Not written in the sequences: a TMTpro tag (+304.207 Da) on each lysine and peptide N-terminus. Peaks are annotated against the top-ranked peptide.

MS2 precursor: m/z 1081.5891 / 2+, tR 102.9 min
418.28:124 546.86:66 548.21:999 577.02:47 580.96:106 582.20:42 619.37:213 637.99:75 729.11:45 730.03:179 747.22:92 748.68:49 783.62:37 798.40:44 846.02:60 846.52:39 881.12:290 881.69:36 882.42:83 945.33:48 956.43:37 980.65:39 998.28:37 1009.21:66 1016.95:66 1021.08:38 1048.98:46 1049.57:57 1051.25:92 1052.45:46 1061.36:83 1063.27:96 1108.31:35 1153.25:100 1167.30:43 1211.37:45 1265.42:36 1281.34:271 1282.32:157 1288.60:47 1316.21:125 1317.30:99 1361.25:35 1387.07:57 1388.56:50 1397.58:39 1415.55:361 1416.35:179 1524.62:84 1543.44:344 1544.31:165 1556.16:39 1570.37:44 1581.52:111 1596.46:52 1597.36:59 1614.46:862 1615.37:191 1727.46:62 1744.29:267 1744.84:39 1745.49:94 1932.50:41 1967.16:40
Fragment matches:
548.21	y2 +PK
619.37	y3 +A
747.22	y4 +Q
1009.21	y6 +YV
1167.30	y8 +GT
1281.34	y9 +N
1524.62	y12 +GAD
1581.52	y13 +G
418.28	b1 +I
580.96	b2 +Y
637.99	b3 +G
881.12	b6 +GAD
1153.25	b9 +NGT
1316.21	b10 +Y
1415.55	b11 +V
1543.44	b12 +Q
1614.46	b13 +A
729.11	y4-H2O
730.03	y4-NH3
1727.46	y14-NH3
1397.58	b11-H2O
1596.46	b13-H2O
1597.36	b13-NH3
1282.32	y9 isotope
1317.30	b10 isotope
1544.31	b12 isotope
1615.37	b13 isotope
Best hit: IYGGADNGTYVQAPK
P(correct): 99%
Not ruled out: none found
Error: -1.3 ppm; Explained intensity: 70%; Backbone bonds with an ion: 10 of 14; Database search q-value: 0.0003; Stretches of unproven order: G4-D6, G8-T9, P14-K15

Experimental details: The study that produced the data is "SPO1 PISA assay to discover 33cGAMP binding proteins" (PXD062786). The sample originates from Bacillus phage SPO1. Sample conditions: material: phage-infected cell lysate; extract: soluble protein after heat treatment (PISA); multiplexed conditions: buffer control, 3′3′-cGAMP 200 µM, 3′3′-cGG 200 µM; heat gradient 48–58 °C. For digestion, trypsin was used. Mass spectrometer Orbitrap Eclipse, fragmentation CID. MS2 resolution: low (0.5 m/z tolerance).